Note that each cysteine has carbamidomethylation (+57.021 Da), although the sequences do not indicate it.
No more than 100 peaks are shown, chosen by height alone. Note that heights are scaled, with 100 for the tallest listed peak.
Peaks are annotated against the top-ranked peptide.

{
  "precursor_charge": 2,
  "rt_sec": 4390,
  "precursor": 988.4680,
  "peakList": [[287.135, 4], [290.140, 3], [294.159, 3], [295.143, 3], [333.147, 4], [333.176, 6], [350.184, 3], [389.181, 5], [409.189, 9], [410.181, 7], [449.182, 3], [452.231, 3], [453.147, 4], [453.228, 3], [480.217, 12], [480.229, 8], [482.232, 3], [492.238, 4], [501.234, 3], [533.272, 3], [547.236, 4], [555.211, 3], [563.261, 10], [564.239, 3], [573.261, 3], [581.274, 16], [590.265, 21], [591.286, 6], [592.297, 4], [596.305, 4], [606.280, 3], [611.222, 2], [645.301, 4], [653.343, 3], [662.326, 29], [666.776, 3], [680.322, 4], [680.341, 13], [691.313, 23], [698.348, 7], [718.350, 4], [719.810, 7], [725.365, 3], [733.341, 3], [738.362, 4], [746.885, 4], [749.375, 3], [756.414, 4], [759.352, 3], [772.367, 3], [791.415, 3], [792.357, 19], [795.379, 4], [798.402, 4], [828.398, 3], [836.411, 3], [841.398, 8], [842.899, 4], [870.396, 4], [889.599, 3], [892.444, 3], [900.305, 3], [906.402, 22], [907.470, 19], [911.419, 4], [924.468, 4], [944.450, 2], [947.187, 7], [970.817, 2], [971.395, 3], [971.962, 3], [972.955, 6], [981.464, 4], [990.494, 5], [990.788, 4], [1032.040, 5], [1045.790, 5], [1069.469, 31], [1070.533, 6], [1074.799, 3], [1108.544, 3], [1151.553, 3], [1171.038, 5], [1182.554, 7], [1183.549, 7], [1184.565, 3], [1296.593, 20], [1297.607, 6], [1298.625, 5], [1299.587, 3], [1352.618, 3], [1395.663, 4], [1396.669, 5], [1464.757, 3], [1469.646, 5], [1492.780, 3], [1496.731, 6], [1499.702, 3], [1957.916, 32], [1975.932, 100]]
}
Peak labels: parent at 1975.932 | y8 at 1069.469 | b6-H2O at 662.326 | y5 at 691.313 | y7 at 906.402 | y4 at 590.265 | y10 at 1296.593 | b8 at 907.470 | y6 at 792.357 | b5 at 581.274 | b6 at 680.341 | b5-H2O at 563.261 | b3 at 409.189 | y14++ at 841.398 | b4 at 480.229 | y11++ at 698.348 | y9 M+1 at 1183.549 | y9 at 1182.554 | y12 at 1496.731 | b9 at 1070.533 | y11 M+1 at 1396.669 | TTW internal at 389.181 | y11 at 1395.663 | NAT internal at 287.135 | b2 at 295.143 | a4 at 452.231 | b5-NH3 at 564.239
Ranked matches:
1. FFNATVNLYNTTWNDR (prob. 99%)
Modified residues: none
Formula: C90H126N24O27
Error: -0.5 ppm
Explained intensity: 56%
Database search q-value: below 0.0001
Order not shown by the fragments: W13-R16

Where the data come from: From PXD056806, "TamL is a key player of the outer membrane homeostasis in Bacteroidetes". Species of origin: Flavobacterium johnsoniae. Sample conditions: medium: CYE medium. The protease here was trypsin. Spectra were acquired on timsTOF Pro.